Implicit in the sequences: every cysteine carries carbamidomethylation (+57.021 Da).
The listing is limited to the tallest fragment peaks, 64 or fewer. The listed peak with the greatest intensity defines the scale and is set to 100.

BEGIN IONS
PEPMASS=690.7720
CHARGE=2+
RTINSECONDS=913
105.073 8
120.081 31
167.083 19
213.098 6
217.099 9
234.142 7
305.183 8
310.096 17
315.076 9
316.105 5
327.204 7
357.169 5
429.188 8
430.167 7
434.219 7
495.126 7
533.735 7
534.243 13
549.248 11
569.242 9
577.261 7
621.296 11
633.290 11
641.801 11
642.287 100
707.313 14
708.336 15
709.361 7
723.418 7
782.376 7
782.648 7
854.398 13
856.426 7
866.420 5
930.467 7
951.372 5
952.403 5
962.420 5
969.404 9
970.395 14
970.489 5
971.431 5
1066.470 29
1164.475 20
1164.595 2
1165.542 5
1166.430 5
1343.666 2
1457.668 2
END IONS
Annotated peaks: 234.142 = y2 +SK | 305.183 = y3 +A | 434.219 = y4 +E | 549.248 = y5 +D | 707.313 = y7 +SA | 854.398 = y8 +F | 969.404 = y9 +D | 1066.470 = y10 +P | 533.735 = y10^2 | 315.076 = b2 +FS[Phospho] | 952.403 = y9-NH3 | 217.099 = b2-H3PO4 | 120.081 = imm F
First choice: FS[Phospho]PDFSADEASK 99%
Mods: phosphorylation on S2
Formula: C57H82N13O25P
Theoretical neutral mass: 1379.5282 Da
Precursor error: +0.9 ppm
Bond coverage: 8 of 11
Neutral mass: 1379.529 Da
Order not shown by the fragments: F1-S2, S6-A7, S11-K12

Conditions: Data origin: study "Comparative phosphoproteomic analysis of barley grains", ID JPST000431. Experimental condition: organism: Hordeum vulgare; material: seed embryo; extract: phosphopeptide enrichment (HAMMOC). Proteolysis was carried out with trypsin. The peptides were measured on TripleTOF 5600.